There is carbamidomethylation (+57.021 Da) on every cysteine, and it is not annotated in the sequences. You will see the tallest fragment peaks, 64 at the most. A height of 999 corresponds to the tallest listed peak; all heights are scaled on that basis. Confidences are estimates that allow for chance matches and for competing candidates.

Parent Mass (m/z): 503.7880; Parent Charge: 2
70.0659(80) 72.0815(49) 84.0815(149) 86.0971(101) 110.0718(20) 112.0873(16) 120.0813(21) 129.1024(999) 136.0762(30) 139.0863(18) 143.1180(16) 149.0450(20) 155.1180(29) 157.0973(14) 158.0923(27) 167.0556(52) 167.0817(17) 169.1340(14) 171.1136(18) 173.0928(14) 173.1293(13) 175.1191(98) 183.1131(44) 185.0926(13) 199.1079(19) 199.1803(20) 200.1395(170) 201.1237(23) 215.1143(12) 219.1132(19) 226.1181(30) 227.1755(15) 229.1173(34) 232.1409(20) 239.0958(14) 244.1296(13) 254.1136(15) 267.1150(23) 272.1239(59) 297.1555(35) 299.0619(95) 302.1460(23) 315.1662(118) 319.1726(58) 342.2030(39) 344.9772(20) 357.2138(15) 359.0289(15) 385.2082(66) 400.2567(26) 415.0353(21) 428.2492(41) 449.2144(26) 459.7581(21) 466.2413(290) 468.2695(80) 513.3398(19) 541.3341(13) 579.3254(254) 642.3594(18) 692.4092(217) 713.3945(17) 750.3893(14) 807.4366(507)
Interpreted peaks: y1 +R = 175.1191; y2 +G = 232.1409; y3 +S = 319.1726; y4 +F = 466.2413; y5 +I = 579.3254; y6 +L = 692.4092; y7 +D = 807.4366; y8++ +K = 468.2695; b2 +AK = 200.1395; b3 +D = 315.1662; b4 +L = 428.2492; b5 +I = 541.3341; y1-NH3 = 158.0923; y2-NH3 = 215.1143; y3-NH3 = 302.1460; y4-NH3 = 449.2144; y8-NH3++ = 459.7581; b2-NH3 = 183.1131; b3-H2O = 297.1555; a4 = 400.2567; a5 = 513.3398; int LI-CO = 199.1803; int DL-CO = 201.1237; int LI = 227.1755; int DL = 229.1173; int KD = 244.1296; int DLI = 342.2030; int KDL = 357.2138; imm K-NH3 = 84.0815; imm L/I = 86.0971; imm R-NH3 = 112.0873; imm F = 120.0813
Interpretation: AKDLIFSGR
Match confidence: firm, 99%
Modifications: none; Formula: C45H75N13O13; From protein: enoyl-CoA hydratase (echA, Q0RDG2); Precursor neutral mass: 1005.561 Da; Order not shown by the fragments: none

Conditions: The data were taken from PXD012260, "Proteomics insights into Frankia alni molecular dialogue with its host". The sample originates from Frankia alni ACN14a. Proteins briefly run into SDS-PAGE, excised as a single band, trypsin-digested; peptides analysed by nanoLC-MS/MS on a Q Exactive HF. Sample details: strain: ACN14a. The protein sample was treated with trypsin for digestion.